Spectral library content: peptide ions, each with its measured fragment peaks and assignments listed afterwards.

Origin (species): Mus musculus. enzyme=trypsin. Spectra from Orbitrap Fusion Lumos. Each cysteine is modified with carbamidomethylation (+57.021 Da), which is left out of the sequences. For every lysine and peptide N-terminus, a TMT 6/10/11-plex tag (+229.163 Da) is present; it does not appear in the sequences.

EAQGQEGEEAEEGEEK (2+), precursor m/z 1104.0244
* 124.750(6)
* 138.189(5)
* 173.150(7)
* 176.160(6)
* 187.072(6) int EG
* 188.160(11)
* 200.103(9) int AQ
* 204.098(5)
* 230.170(100) whole tag
* 241.082(7)
* 245.030(5)
* 277.586(6)
* 285.122(6)
* 294.862(6)
* 297.120(7)
* 298.104(7)
* 331.218(34) a1+
* 359.213(58) b1+
* 376.276(35) y1+
* 388.203(7)
* 402.255(16) a2+
* 430.250(40) b2+
* 503.915(6)
* 505.319(16) y2+
* 530.314(17) a3+
* 558.309(30) b3+
* 606.147(6)
* 615.329(10) b4+
* 632.356(8)
* 635.334(6)
* 691.382(20) y4+
* 698.250(5)
* 698.586(6)
* 715.392(15) a5+
* 743.388(16) b5+
* 793.995(6)
* 802.415(9) y5-H2O+
* 802.877(6)
* 820.426(15) y5+
* 872.432(14) b6+
* 891.605(7)
* 893.630(6)
* 929.458(11) b7+
* 949.461(8) y6+
* 1020.506(14) y7+
* 1058.500(7) b8+
* 1059.495(10)
* 1449.531(6)
* 1488.946(7)
* 1758.943(7)
* 1981.358(8)
Conf.: 0.99